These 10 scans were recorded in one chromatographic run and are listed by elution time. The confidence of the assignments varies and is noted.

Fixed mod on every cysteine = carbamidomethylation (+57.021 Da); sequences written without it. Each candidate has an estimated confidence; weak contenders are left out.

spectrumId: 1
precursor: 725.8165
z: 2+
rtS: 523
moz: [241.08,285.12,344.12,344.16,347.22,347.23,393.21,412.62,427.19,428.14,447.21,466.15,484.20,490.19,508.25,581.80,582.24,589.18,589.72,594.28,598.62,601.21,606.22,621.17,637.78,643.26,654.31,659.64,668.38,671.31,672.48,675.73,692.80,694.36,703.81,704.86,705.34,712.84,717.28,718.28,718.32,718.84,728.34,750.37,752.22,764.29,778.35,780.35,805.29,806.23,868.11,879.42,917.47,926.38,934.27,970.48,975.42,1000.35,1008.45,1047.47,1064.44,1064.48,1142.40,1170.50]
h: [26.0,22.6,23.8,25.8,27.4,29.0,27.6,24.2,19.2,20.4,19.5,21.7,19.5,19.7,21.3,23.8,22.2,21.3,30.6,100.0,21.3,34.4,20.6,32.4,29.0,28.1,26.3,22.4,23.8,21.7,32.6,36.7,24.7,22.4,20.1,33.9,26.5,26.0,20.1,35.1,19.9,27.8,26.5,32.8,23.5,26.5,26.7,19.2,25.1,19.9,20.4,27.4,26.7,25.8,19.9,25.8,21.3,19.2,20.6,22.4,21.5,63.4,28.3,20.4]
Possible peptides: {"EEQGQEGVSCLSK": 0.45, "other": 0.55}
Identified fragments:
| m/z | ion |
|---|---|
| 1064.48 | y10+ |
| 750.37 | y7+ |
| 347.23 | y3+ |
| 879.42 | y8+ |
| 241.08 | b2-H2O+ |
| 926.38 | b9-H2O+ |
| 1047.47 | y10-NH3+ |

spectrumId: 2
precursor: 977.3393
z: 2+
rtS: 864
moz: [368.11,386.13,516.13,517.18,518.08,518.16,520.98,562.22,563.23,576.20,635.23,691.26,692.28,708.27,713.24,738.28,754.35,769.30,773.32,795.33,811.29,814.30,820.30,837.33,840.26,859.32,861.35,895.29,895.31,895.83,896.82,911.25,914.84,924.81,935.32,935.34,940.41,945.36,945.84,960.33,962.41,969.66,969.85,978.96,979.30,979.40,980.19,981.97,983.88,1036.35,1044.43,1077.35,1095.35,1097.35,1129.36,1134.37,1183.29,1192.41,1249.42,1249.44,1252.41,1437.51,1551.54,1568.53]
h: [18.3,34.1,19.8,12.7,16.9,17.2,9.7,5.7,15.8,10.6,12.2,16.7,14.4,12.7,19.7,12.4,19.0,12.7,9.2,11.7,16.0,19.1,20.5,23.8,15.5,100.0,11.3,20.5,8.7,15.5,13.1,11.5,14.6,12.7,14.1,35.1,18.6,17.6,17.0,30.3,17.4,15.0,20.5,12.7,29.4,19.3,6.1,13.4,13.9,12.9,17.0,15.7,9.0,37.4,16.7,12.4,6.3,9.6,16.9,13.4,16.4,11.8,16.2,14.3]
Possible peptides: {"GKDTCEEDCPGSTMGYM[Oxidation]": 0.85, "GKDTCEEDCPGSTM[Oxidation]GYM": 0.10}
These differ only in where the modification sits.
Explained intensity: 31%
Identified fragments, assuming the first:
| m/z | ion |
|---|---|
| 859.32 | y8+ |
| 935.34 | b8+ |
| 386.13 | y3+ |
| 820.30 | b7+ |
| 691.26 | b6+ |
| 1551.54 | b14-NH3+ |
| 1077.35 | b9-H2O+ |
| 1568.53 | b14+ |
| 1249.44 | b11+ |
| 517.18 | y4+ |
| 1134.37 | y10+ |
| 1437.51 | b13+ |
| 795.33 | y8-CH4SO+ |
| 1192.41 | b10+ |
| 1095.35 | b9+ |
| 562.22 | b5+ |

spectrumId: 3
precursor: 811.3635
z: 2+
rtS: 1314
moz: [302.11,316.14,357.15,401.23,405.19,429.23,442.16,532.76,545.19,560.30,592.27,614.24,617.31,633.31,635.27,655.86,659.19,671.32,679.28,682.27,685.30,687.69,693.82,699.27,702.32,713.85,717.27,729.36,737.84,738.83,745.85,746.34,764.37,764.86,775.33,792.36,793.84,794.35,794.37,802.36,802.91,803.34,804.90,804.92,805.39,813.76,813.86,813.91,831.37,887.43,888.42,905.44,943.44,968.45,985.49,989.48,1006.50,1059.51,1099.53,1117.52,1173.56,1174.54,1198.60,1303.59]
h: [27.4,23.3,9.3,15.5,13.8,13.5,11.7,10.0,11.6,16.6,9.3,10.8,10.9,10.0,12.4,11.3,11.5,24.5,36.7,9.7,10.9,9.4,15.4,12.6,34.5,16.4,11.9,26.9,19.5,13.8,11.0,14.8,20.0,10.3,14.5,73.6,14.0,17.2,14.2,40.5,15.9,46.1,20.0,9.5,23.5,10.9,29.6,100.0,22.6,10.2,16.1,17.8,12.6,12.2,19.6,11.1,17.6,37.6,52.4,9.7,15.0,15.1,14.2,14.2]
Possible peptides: {"MSTENAT[Dehydrated]ILCNTER": 0.60, "MST[Dehydrated]ENATILCNTER": 0.05, "other": 0.35}
These differ only in where the modification sits.
Identified fragments, assuming the first:
| m/z | ion |
|---|---|
| 792.36 | y6+ |
| 802.36 | prec-H2O++ |
| 1059.51 | y9+ |
| 679.28 | y5+ |
| 702.32 | y12++ |
| 302.11 | b3-H2O+ |
| 905.44 | y7+ |
| 888.42 | y7-NH3+ |
| 693.82 | y12-NH3++ |
| 1173.56 | y10+ |
| 775.33 | y6-NH3+ |
| 699.27 | b7-H2O+ |
| 943.44 | b9+ |
| 717.27 | b7+ |
| 545.19 | b5-H2O+ |
| 745.85 | y13++ |
| 887.43 | y7-H2O+ |

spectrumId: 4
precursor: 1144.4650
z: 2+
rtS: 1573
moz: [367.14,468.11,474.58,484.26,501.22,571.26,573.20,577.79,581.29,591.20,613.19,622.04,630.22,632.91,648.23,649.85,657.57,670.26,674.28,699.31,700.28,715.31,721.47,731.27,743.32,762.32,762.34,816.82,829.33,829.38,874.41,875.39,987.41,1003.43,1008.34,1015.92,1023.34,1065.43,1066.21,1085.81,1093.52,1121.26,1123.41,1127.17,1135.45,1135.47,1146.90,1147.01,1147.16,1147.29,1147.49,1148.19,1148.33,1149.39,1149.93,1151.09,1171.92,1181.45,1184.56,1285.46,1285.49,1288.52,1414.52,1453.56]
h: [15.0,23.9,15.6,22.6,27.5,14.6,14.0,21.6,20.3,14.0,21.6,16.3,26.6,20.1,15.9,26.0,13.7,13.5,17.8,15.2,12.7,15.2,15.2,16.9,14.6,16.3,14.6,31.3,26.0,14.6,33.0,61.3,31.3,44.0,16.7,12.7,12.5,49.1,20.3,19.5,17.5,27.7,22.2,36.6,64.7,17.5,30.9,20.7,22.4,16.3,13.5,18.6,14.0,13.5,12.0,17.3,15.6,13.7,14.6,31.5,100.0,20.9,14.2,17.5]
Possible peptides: {"SATCGNGILEPTEQCDCGYR": 0.55, "other": 0.45}
Identified fragments:
| m/z | ion |
|---|---|
| 1285.49 | y10+ |
| 1065.43 | y18++ |
| 1003.43 | b10+ |
| 874.41 | b9+ |
| 630.22 | b7-H2O+ |
| 1135.47 | prec-H2O++ |
| 648.23 | b7+ |
| 743.32 | b8-H2O+ |
| 1414.52 | y11+ |
| 573.20 | b6-H2O+ |
| 670.26 | y5+ |

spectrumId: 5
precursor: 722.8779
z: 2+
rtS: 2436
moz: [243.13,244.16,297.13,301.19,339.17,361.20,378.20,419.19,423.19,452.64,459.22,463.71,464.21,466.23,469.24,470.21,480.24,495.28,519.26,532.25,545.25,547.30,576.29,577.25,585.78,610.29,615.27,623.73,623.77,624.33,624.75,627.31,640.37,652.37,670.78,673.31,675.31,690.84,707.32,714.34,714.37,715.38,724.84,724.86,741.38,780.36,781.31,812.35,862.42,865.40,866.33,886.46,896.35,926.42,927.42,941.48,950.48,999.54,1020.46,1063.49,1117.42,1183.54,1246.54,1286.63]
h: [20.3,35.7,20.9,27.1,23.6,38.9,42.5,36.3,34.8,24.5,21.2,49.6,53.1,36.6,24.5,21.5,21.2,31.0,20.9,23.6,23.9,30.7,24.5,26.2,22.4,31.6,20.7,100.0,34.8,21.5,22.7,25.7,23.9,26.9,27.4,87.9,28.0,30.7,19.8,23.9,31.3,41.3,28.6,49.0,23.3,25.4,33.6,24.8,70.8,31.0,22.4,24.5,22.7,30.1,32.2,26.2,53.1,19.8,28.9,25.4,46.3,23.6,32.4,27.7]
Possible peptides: no peptide assigned

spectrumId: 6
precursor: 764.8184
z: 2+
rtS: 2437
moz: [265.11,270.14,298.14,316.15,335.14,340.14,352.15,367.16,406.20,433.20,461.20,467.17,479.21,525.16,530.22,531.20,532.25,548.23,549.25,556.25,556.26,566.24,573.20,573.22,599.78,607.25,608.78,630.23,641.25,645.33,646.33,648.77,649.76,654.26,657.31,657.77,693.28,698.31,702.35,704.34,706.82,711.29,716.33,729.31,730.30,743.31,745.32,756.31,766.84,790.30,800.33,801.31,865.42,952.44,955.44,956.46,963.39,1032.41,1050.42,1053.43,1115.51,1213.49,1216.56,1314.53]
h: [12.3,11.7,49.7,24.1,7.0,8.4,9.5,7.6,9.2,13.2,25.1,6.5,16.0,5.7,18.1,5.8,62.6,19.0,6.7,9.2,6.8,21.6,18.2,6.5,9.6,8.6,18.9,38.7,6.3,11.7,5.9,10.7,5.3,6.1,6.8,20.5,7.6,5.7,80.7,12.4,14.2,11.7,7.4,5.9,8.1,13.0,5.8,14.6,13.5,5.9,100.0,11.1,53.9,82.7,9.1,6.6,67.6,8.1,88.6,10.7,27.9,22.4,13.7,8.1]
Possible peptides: {"DVTYSYGLGS[Phospho]CVK": 0.98}
Explained intensity: 78%
Identified fragments:
| m/z | ion |
|---|---|
| 800.33 | y7+ |
| 1050.42 | y9+ |
| 952.44 | y9-H3PO4+ |
| 702.35 | y7-H3PO4+ |
| 963.39 | y8+ |
| 532.25 | y5-H3PO4+ |
| 865.42 | y8-H3PO4+ |
| 298.14 | b3-H2O+ |
| 630.23 | y5+ |
| 1115.51 | y10-H3PO4+ |
| 461.20 | b4-H2O+ |
| 316.15 | b3+ |
| 1213.49 | y10+ |
| 566.24 | b5+ |
| 657.77 | y11++ |
| 548.23 | b5-H2O+ |
| 608.78 | y11-H3PO4++ |
| 573.20 | y4+ |
| 479.21 | b4+ |
| 756.31 | prec-NH3++ |
| 1216.56 | y11-H3PO4+ |
| 743.31 | y6+ |
| 265.11 | int TY |
| 645.33 | y6-H3PO4+ |
| 711.29 | b6-H2O+ |
| 648.77 | y11-H2O++ |
| 406.20 | y3+ |
| 607.25 | y10++ |
| 1032.41 | y9-H2O+ |
| 1314.53 | y11+ |
| 729.31 | b6+ |
| 698.31 | y12-H2O++ |

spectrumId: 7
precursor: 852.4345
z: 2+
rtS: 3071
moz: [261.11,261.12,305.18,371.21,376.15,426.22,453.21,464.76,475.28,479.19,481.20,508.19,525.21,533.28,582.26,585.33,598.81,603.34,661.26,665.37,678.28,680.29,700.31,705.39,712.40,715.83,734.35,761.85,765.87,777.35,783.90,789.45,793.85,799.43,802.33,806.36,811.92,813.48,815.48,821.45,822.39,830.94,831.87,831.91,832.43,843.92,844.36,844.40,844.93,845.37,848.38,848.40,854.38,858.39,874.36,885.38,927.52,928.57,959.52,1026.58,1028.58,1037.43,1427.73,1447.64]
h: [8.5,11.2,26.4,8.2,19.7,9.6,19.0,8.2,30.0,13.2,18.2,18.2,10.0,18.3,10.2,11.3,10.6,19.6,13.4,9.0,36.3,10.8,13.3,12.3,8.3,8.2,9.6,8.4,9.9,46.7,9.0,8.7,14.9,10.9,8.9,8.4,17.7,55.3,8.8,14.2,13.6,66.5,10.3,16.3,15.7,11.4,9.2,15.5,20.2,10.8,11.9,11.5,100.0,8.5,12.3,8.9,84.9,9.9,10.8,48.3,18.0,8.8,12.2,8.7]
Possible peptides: {"M[Oxidation]LDMK[Carbamyl]VNPIQGLASK": 0.85, "other": 0.15}
Explained intensity: 36%
Identified fragments:
| m/z | ion |
|---|---|
| 927.52 | y9+ |
| 813.48 | y8+ |
| 1026.58 | y10+ |
| 777.35 | b6+ |
| 678.28 | b5+ |
| 475.28 | y5+ |
| 305.18 | y3+ |
| 376.15 | b3+ |
| 603.34 | y6+ |
| 661.26 | b5-NH3+ |
| 843.92 | prec-NH3++ |
| 585.33 | y6-H2O+ |
| 261.12 | b2+ |

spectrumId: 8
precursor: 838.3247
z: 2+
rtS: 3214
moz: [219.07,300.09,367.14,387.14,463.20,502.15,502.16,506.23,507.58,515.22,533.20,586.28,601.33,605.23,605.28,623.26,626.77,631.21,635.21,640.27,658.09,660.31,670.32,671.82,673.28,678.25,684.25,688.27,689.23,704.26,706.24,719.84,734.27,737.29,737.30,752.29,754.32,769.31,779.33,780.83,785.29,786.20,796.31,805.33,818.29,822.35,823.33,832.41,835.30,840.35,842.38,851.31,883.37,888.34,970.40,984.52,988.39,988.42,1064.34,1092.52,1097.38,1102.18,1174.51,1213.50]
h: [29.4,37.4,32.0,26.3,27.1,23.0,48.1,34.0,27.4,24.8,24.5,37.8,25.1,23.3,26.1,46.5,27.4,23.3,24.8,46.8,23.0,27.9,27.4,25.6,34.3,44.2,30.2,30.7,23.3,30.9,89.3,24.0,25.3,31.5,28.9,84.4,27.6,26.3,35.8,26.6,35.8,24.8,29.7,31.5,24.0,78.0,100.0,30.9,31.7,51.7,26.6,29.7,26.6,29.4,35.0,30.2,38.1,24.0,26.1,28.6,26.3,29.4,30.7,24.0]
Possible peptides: {"AMDSDWFAEN[Ammonia-loss]YMGR": 0.35, "other": 0.65}
Identified fragments:
| m/z | ion |
|---|---|
| 823.33 | y7+ |
| 706.24 | b6+ |
| 752.29 | y6+ |
| 502.16 | b5-H2O+ |
| 623.26 | y5+ |
| 678.25 | a6+ |
| 970.40 | y8+ |
| 835.30 | b7-H2O+ |
| 737.29 | y12++ |
| 805.33 | y7-H2O+ |
| 387.14 | b4-H2O+ |
| 734.27 | y6-H2O+ |

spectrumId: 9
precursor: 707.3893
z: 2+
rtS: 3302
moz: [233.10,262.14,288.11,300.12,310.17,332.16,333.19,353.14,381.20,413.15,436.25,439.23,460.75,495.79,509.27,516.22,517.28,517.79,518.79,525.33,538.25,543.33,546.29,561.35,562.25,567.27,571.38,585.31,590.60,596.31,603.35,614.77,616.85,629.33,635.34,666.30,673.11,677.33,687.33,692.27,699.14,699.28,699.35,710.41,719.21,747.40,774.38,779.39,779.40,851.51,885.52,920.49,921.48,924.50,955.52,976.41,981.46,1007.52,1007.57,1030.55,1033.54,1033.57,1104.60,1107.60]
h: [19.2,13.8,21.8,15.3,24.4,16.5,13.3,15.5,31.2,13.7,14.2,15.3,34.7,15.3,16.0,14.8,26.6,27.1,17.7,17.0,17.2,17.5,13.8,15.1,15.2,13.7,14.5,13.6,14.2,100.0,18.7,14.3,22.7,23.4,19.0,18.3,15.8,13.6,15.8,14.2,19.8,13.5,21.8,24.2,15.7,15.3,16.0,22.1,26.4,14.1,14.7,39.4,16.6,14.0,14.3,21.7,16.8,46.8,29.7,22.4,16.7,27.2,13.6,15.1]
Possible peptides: {"LNRPDLPNLAYK": 0.50, "other": 0.50}
Identified fragments:
| m/z | ion |
|---|---|
| 596.31 | b5+ |
| 920.49 | b8+ |
| 460.75 | b8++ |
| 1033.57 | b9+ |
| 517.28 | b9++ |
| 310.17 | y2+ |
| 1030.55 | y9+ |
| 585.31 | y10-NH3++ |
| 1104.60 | b10+ |

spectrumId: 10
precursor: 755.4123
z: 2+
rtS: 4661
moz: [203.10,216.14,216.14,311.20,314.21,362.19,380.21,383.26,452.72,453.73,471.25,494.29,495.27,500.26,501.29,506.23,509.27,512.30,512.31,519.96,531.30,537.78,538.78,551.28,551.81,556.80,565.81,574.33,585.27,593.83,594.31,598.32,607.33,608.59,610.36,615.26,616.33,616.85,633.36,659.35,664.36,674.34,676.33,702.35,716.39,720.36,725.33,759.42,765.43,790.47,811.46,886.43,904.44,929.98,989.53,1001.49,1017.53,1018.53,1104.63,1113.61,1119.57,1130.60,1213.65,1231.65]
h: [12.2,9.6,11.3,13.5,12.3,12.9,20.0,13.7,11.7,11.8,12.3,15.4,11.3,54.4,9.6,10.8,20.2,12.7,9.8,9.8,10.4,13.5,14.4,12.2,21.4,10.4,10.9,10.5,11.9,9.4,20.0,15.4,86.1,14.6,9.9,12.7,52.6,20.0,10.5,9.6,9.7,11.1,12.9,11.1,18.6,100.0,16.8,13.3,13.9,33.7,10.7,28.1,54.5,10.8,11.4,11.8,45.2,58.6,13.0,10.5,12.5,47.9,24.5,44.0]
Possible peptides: {"KSQATGFPSLITIF": 0.85, "other": 0.15}
Explained intensity: 53%
Identified fragments:
| m/z | ion |
|---|---|
| 720.36 | b7+ |
| 607.33 | b12-H2O++ |
| 904.44 | b9+ |
| 500.26 | b10-H2O++ |
| 616.33 | b12++ |
| 1130.60 | b11+ |
| 1017.53 | b10+ |
| 1231.65 | b12+ |
| 790.47 | y7+ |
| 886.43 | b9-H2O+ |
| 1213.65 | b12-H2O+ |
| 509.27 | b10++ |
| 380.21 | y3+ |
| 512.30 | int PSLIT |
| 452.72 | b9++ |
| 989.53 | a10+ |
| 702.35 | b7-H2O+ |
| 565.81 | b11++ |
| 556.80 | b11-H2O++ |
| 664.36 | b13-NH3++ |

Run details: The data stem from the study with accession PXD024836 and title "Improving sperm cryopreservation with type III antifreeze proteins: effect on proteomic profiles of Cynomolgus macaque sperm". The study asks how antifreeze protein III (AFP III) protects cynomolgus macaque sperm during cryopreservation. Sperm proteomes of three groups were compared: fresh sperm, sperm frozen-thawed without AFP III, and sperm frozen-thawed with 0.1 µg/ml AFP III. Sample details: organism: Macaca fascicularis; material: sperm. Proteolysis was carried out with trypsin. Note that the instrument was timsTOF Pro.